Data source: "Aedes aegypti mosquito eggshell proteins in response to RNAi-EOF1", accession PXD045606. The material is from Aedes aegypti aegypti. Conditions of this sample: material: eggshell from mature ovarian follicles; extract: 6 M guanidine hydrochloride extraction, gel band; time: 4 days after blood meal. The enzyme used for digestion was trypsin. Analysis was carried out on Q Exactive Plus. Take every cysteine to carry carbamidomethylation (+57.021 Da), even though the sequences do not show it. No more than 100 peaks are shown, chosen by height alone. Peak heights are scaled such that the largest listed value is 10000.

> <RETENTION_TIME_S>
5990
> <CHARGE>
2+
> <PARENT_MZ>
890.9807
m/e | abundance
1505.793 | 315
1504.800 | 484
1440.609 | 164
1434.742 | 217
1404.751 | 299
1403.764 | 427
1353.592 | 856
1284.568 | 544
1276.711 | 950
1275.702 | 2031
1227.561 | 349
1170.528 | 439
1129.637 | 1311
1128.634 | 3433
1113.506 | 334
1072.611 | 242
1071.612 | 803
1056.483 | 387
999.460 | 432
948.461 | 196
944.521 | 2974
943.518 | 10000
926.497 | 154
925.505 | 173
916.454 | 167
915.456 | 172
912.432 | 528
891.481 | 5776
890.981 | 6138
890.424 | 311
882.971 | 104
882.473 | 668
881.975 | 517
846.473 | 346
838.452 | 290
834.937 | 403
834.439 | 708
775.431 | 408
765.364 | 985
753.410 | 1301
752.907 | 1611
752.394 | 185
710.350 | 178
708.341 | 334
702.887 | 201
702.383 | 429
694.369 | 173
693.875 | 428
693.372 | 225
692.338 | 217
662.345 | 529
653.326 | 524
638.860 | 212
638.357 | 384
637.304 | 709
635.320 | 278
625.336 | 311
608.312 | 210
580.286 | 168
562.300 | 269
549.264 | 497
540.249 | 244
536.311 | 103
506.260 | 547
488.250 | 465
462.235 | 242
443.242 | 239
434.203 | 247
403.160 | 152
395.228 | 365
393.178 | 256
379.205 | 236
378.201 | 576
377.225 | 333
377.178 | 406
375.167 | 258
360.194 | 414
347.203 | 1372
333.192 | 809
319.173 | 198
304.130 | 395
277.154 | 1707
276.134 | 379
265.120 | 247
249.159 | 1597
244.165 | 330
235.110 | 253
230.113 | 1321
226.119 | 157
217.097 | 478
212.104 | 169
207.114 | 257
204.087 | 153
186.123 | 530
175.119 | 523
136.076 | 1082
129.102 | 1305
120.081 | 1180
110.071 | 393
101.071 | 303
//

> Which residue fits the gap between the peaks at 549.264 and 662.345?
A difference of 113.081 is observed; it matches leucine or isoleucine (L/I), residue mass 113.084.

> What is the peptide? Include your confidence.
- LYTQFGKPALLSDATR (prob. 99%)

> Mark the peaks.
imm. Q at 101.071; imm. F at 120.081; imm. Y at 136.076; y1 at 175.119; internal-GK at 186.123; internal-TQ-H2O at 212.104; internal-TQ at 230.113; a2 at 249.159; internal-YT at 265.120; internal-QF at 276.134; b2 at 277.154; internal-FGK at 333.192; y3 at 347.203; b3-H2O at 360.194; internal-YTQ-H2O at 375.167; b3 at 378.201; b3 isotope at 379.205; internal-YTQ at 393.178; internal-TQFG at 434.203; y4 at 462.235; b4-H2O at 488.250; b4 at 506.260; y10++ at 536.311; y5 at 549.264; a5 at 625.336; b5-H2O at 635.320; y12++ at 638.357; y12++ isotope at 638.860; b5 at 653.326; y6 at 662.345; b6-H2O at 692.338; y13-H2O++ at 693.372; y13-NH3++ at 693.875; y13++ at 702.383; y13++ isotope at 702.887; b6 at 710.350; y14++ at 752.907; y14++ isotope at 753.410; y7 at 775.431; y15++ at 834.439; y15++ isotope at 834.937; b7 at 838.452; y8 at 846.473; precursor-H2O++ at 881.975; precursor-NH3++ at 882.473; precursor-NH3++ isotope at 882.971; precursor++ at 890.981; precursor++ isotope at 891.481; y9-H2O at 925.505; y9 at 943.518; y9 isotope at 944.521; y10 at 1071.612; y10 isotope at 1072.611; y11 at 1128.634; y11 isotope at 1129.637; y12 at 1275.702; y12 isotope at 1276.711; y13 at 1403.764; y14 at 1504.800; y14 isotope at 1505.793